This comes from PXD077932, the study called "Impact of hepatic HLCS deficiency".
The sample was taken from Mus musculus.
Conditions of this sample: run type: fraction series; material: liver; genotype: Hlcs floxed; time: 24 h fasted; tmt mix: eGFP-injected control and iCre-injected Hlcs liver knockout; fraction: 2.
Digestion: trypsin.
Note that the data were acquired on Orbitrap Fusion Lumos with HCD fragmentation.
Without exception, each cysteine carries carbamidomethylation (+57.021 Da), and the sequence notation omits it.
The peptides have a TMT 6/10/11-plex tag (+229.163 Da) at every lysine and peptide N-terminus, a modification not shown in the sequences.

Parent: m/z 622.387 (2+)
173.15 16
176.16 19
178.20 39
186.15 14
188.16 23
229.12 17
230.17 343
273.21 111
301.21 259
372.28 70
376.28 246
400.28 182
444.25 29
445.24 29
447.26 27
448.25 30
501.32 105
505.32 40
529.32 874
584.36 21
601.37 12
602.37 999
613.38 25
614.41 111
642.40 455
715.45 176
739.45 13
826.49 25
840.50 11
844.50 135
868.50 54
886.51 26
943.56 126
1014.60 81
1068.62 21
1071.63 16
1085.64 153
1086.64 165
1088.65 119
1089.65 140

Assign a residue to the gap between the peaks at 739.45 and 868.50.
Spacing 129.05 -> glutamate (E), residue mass 129.04.

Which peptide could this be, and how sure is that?
AVEIPEK, fairly high, 90%; or AVELPEK, very low, 10%
The I/L forms fit the peaks equally well.

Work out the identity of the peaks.
376.28 is y1, 505.32 is y2, 602.37 is y3, 715.45 is y4, 844.50 is y5, 943.56 is y6, 301.21 is b1, 400.28 is b2, 529.32 is b3, 642.40 is b4, 739.45 is b5, 868.50 is b6, 584.36 is y3-H2O, 826.49 is y5-H2O, 273.21 is a1, 372.28 is a2, 501.32 is a3, 614.41 is a4, 840.50 is a6, 613.38 is p-H2O 2+, 229.12 is internal VE, 230.17 is whole tag

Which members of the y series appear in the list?
y1, y2, y3, y4, y5 and y6.

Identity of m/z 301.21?
m/z 301.21: b1, the first residue (A), charge 1+.

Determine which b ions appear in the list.
b1, b2, b3, b4, b5 and b6.